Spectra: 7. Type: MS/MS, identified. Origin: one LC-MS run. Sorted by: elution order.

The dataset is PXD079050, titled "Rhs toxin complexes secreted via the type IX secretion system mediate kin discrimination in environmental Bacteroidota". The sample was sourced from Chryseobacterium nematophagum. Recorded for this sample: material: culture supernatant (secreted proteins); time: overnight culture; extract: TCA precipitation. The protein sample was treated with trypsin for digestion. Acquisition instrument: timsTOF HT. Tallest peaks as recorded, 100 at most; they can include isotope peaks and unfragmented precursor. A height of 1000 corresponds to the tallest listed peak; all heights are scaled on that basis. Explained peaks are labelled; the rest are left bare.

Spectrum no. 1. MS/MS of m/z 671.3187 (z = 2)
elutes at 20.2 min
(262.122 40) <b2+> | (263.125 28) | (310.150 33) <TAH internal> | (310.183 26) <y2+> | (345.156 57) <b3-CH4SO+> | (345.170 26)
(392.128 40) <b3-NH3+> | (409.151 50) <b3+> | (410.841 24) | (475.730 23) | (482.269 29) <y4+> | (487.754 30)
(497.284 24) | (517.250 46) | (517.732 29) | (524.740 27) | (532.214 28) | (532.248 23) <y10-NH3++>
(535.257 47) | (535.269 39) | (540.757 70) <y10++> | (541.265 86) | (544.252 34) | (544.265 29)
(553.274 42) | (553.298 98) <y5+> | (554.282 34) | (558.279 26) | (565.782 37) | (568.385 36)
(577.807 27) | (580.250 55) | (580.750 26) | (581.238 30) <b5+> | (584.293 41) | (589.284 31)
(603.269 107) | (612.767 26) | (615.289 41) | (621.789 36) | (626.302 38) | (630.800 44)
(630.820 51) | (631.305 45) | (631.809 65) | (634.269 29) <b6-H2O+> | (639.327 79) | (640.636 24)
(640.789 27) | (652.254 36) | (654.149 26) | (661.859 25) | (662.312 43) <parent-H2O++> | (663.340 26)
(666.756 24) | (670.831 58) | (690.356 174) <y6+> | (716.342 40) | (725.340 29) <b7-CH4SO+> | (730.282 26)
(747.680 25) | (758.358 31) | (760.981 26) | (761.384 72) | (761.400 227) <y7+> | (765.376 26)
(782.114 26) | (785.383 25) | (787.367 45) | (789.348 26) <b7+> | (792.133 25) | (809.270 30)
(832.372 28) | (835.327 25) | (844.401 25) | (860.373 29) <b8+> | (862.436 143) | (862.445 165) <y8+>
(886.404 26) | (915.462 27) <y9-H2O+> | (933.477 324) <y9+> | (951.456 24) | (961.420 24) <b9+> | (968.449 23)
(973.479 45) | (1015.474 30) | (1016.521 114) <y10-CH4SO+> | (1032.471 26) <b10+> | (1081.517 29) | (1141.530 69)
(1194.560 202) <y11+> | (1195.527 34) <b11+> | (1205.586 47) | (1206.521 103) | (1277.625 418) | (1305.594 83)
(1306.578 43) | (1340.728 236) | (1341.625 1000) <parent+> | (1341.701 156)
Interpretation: FNM[+15.9949]ATAHATAYK - 99%

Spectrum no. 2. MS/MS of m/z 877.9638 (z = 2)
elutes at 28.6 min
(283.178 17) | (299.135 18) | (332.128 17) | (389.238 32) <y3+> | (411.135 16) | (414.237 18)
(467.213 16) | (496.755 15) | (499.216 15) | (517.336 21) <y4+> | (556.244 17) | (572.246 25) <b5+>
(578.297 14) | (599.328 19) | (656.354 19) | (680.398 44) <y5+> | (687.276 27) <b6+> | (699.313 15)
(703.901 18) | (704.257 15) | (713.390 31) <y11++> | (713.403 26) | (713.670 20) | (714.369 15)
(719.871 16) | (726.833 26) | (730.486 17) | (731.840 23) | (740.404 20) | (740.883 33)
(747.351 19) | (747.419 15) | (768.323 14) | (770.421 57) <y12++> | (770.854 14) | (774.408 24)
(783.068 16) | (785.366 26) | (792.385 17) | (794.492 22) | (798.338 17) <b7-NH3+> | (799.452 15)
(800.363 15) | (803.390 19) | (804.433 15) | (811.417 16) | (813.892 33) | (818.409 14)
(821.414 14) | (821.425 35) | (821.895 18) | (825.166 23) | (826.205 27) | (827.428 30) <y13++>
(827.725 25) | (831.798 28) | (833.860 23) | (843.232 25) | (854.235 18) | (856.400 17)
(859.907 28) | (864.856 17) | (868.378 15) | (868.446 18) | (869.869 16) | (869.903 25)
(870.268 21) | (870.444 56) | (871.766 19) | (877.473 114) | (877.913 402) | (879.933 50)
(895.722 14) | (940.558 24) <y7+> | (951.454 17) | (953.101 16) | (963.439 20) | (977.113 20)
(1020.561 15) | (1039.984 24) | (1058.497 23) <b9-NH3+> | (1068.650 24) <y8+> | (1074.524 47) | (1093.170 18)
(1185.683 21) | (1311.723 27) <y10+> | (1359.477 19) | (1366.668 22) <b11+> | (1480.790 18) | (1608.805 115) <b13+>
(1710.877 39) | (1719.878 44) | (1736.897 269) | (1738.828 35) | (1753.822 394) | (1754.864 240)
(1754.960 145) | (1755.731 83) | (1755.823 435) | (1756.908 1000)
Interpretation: TNNNQDKFLYKIEK - 90%

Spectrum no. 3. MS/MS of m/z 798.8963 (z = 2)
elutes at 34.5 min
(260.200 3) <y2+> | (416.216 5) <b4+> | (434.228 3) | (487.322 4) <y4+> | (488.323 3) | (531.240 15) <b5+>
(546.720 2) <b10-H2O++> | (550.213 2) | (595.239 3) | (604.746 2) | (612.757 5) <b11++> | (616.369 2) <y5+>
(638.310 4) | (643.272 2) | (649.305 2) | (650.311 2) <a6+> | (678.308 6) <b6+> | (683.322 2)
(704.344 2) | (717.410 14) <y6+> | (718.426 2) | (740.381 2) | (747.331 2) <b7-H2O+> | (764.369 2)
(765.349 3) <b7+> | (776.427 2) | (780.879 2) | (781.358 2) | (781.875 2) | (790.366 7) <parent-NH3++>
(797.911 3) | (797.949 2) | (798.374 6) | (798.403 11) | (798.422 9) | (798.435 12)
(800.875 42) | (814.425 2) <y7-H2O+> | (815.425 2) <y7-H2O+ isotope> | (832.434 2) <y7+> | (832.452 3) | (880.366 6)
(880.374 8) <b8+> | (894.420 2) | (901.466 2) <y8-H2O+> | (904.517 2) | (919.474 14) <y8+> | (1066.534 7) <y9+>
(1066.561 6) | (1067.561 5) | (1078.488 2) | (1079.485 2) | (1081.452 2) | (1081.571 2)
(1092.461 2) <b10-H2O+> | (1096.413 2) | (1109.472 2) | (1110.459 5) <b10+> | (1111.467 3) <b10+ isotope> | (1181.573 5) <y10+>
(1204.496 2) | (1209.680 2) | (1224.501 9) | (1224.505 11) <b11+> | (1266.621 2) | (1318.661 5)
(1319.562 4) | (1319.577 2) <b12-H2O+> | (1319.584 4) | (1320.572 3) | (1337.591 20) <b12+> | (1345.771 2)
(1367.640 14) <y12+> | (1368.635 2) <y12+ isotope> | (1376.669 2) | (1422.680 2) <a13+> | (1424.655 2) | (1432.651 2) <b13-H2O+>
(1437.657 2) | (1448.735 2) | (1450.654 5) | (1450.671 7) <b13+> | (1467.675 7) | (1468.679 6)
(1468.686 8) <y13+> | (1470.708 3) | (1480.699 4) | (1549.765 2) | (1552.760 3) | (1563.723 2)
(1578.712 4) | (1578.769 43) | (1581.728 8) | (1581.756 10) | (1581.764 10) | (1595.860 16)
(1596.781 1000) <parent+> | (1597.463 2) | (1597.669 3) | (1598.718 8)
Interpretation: KTGEDFSDTENLLK - 90%

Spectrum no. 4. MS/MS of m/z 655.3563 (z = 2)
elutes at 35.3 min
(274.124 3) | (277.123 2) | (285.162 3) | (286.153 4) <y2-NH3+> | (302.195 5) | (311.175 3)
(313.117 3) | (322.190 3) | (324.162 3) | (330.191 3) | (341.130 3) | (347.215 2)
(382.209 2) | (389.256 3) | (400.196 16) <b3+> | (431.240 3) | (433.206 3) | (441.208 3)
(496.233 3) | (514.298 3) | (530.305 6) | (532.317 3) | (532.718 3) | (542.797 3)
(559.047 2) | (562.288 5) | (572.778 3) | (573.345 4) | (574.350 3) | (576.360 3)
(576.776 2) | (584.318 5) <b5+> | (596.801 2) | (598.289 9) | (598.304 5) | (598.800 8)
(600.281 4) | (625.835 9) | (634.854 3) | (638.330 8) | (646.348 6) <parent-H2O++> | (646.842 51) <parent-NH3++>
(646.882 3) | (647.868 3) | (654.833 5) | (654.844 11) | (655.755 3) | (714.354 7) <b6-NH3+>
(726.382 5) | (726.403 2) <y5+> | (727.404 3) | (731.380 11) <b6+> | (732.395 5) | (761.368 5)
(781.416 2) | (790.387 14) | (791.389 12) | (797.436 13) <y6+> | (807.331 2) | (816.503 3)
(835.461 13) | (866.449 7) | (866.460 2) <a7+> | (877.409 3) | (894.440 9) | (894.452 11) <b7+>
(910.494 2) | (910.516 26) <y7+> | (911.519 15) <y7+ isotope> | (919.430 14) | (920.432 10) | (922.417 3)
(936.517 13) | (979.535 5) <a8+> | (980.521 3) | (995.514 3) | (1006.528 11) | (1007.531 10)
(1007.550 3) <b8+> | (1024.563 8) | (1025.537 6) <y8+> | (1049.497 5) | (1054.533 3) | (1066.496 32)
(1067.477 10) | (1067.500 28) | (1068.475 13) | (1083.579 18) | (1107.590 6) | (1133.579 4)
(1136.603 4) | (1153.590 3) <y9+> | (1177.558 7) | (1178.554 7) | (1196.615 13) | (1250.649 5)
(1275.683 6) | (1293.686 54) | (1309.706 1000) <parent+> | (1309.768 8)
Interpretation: RQDIAFYLQR - 90%
Probably co-isolated: IKFEMEQNLR, charge 2, m/z 654.35; its peaks: 389.26 (b3+), 530.31 (y4+), 790.39 (y6+), 919.43 (y7+), 1133.58 (b9+)

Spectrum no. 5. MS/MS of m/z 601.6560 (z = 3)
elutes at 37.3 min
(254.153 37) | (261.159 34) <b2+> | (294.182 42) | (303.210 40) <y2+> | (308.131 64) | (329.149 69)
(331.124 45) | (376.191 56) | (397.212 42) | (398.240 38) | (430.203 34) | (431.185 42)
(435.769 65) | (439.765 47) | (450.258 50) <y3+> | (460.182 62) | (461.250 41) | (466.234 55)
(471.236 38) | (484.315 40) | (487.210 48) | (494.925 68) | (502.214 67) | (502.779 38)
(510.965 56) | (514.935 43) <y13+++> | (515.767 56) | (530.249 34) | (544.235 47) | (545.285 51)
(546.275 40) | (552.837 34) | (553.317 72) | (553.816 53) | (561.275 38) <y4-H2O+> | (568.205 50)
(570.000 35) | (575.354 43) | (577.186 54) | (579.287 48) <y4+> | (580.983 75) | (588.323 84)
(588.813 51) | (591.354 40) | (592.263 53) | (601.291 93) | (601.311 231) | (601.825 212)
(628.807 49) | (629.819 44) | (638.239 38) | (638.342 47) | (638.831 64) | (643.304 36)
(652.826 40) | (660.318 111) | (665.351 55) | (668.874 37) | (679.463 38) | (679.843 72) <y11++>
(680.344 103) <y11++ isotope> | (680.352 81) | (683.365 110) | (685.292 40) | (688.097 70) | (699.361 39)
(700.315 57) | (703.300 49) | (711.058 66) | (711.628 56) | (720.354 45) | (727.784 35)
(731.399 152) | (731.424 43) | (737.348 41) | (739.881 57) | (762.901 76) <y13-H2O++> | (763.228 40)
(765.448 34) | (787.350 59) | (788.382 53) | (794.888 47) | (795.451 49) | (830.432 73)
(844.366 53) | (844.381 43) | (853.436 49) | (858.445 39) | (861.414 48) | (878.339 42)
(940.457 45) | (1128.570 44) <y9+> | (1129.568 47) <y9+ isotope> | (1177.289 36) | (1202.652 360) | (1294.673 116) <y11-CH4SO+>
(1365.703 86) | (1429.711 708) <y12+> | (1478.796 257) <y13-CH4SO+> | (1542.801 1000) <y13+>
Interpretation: FIIATEEGILHEM[+15.9949]RK - 90%

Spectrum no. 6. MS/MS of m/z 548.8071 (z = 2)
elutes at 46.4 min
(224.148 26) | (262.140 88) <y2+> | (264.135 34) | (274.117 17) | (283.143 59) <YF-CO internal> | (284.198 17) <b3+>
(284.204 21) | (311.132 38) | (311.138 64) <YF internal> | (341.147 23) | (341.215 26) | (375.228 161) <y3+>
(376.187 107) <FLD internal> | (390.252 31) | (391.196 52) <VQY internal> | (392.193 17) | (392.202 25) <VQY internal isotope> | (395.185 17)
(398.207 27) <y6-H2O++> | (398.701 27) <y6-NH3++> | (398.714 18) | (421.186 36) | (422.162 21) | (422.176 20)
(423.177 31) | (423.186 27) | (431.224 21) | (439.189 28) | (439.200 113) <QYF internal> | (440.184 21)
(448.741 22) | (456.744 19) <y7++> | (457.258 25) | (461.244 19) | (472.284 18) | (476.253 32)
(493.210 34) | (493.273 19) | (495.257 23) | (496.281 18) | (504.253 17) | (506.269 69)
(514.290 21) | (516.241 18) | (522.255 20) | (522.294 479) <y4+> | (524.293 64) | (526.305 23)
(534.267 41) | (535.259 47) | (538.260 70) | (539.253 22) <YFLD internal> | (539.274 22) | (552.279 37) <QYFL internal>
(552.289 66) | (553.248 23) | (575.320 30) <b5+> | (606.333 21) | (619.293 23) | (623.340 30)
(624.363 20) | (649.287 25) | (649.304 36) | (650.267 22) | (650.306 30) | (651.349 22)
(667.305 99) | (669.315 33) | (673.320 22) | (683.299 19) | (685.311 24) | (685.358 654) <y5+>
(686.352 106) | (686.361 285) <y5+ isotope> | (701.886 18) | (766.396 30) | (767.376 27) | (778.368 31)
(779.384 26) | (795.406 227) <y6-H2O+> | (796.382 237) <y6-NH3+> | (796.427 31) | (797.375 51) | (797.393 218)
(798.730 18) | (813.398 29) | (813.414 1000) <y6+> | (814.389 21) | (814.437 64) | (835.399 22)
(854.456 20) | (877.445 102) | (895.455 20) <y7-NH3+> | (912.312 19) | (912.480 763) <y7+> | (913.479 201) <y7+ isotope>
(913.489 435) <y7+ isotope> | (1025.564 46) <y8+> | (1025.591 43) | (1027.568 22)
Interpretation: ALVQYFLDK - 99%

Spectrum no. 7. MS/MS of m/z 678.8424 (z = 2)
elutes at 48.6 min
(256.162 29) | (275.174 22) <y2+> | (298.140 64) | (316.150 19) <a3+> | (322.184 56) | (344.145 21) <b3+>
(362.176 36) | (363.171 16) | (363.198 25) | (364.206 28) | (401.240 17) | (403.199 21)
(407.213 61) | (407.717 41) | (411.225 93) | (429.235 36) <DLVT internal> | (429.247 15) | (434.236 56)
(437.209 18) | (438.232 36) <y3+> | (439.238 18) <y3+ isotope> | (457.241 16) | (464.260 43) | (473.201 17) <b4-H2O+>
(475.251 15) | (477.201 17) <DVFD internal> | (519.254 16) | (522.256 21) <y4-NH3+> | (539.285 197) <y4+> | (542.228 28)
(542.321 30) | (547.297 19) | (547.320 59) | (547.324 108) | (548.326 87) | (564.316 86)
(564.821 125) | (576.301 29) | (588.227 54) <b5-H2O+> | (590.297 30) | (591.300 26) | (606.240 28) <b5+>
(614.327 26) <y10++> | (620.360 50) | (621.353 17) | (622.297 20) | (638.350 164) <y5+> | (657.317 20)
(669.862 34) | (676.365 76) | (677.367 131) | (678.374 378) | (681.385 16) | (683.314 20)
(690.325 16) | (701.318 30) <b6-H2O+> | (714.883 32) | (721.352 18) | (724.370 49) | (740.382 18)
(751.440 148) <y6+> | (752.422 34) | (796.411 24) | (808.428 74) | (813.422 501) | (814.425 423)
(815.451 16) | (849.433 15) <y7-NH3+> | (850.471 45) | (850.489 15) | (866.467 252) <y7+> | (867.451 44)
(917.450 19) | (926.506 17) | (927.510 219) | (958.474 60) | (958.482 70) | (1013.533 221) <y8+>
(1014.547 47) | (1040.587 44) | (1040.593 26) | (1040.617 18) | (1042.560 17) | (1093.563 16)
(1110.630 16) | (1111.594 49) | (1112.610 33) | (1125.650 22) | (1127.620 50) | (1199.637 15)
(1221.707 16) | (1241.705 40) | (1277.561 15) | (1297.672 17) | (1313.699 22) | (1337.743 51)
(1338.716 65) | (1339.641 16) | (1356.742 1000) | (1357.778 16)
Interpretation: EDVFDLVTYQK - 99%